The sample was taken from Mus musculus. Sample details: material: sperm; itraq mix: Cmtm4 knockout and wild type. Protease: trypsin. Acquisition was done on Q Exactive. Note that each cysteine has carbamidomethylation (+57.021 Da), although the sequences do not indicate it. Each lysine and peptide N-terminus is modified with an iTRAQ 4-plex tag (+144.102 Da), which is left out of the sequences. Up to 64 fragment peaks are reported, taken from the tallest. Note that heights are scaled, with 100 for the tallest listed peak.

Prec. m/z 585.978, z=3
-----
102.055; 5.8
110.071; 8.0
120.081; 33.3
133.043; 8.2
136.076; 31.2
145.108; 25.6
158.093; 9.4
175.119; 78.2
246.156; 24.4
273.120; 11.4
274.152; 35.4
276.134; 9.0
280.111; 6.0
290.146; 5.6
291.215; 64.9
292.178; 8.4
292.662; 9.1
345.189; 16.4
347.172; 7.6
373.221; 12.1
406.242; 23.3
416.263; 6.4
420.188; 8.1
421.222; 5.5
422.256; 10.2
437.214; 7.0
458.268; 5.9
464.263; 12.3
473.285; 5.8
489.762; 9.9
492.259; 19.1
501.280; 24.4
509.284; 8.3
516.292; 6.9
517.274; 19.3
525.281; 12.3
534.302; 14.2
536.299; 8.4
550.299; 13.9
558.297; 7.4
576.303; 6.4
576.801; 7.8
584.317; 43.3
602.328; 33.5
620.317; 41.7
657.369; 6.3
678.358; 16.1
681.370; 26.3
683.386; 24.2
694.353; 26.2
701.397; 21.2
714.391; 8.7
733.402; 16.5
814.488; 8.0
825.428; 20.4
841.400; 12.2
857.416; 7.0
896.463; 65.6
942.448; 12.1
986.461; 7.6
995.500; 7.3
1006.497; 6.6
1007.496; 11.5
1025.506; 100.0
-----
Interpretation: EVQTVLTCFQDK
Estimated confidence: near certain, 99%
Also possible: none
Modifications: only the fixed ones | Elemental formula: C71[13C]6H126N18[15N]2O24S | Calculated monoisotopic mass: 1754.9117 Da | Backbone bonds with an ion: 11 of 11 | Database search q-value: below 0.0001 | Protein match: High affinity cAMP-specific and IBMX-insensitive 3',5'-cyclic phosphodiesterase 8A (Pde8a, O88502) | Protein positions: 108-119 | Neutral mass: 1754.912 Da
Assignments: 291.22 y1 +K, 406.24 y2 +D, 534.30 y3 +Q, 681.37 y4 +F, 841.40 y5 +C, 942.45 y6 +T, 274.15 b1 +E, 373.22 b2 +V, 501.28 b3 +Q, 602.33 b4 +T, 701.40 b5 +V, 814.49 b6 +L, 516.29 y3-H2O, 517.27 y3-NH3, 584.32 b4-H2O, 683.39 b5-H2O, 246.16 a1, 473.29 a3, 102.06 immonium E, 120.08 immonium F, 133.04 immonium C(cam), 145.11 whole tag